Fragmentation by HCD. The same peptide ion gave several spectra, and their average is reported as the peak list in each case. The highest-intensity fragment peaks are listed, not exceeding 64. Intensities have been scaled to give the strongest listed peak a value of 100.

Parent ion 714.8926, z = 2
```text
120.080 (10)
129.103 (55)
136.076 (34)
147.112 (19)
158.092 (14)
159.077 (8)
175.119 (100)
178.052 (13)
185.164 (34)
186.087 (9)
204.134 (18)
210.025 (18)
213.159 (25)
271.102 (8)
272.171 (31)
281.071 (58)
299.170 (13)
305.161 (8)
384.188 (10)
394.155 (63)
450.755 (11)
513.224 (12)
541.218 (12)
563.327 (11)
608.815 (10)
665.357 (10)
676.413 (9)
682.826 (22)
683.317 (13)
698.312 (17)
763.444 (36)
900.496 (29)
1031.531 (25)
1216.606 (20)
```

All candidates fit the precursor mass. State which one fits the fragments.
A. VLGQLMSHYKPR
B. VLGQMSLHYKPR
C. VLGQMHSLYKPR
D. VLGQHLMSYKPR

The answer is C.

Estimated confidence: confident, 99%
Labelled peaks: imm Y (136.076), y_1-NH3 (158.092), y_1 (175.119), a_2 (185.164), int(GQ) (186.087), b_2 (213.159), y_2 (272.171), int(LGQ) (299.170), y_7++ (450.755), y_4 (563.327), y_10++ (608.815), y_11++ (665.357), y_5 (676.413), y_6 (763.444), y_7 (900.496), y_8 (1031.531), y_10 (1216.606)